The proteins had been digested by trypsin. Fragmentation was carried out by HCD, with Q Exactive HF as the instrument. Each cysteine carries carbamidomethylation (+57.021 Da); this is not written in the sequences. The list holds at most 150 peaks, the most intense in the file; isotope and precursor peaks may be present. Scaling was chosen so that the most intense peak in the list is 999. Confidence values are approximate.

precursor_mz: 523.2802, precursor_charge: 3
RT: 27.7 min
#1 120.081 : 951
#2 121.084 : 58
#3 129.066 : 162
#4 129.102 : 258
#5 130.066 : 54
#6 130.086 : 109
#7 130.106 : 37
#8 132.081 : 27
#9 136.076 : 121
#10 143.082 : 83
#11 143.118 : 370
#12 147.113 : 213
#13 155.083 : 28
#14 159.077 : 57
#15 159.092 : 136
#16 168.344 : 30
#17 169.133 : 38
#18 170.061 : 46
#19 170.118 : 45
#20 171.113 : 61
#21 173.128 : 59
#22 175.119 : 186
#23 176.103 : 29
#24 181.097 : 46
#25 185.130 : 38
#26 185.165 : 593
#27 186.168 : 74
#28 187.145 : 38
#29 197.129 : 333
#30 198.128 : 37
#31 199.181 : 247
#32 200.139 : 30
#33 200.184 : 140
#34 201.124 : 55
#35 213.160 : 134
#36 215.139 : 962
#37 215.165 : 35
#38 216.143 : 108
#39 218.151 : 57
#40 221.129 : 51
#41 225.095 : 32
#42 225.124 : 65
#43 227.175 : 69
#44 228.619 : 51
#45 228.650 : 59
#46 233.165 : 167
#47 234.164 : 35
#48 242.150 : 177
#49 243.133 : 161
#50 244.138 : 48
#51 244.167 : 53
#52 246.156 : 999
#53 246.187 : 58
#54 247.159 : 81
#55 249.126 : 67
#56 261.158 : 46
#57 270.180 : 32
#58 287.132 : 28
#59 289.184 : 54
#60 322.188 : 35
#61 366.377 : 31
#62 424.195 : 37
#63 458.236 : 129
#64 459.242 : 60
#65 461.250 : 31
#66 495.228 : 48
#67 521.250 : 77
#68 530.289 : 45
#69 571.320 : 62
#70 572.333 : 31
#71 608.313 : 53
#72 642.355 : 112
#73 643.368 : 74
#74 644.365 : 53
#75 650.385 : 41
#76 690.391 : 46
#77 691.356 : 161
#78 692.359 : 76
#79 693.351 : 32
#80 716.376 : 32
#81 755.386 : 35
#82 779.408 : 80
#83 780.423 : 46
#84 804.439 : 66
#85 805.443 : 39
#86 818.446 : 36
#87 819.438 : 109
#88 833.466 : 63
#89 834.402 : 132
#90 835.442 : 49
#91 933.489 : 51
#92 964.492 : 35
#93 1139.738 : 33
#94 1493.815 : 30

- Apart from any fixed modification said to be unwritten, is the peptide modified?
  No, none.

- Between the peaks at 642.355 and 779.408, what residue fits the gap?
  Delta = 137.053; match: histidine (H) (residue mass 137.059).

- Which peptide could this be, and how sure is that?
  {"EILFTGQHALPDAR": "99%"}

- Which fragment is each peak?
  175.119  y1
246.156  y2
181.097  y3++
458.236  y4
571.320  y5
642.355  y6
779.408  y7
964.492  y9
243.133  b2
225.124  b2-H2O
215.139  a2
322.188  int(HAL)
424.195  int(TGQH)
120.081  immonium F
121.084  immonium F 13C
216.143  a2 13C
244.138  b2 13C
247.159  y2 13C
459.242  y4 13C

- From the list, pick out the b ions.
  b2.

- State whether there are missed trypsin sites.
  None present.

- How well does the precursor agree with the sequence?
  Theoretical m/z = 523.2791, thus error = +2.1 ppm.

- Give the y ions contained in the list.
  y1, y2, y3, y4, y5, y6, y7 and y9.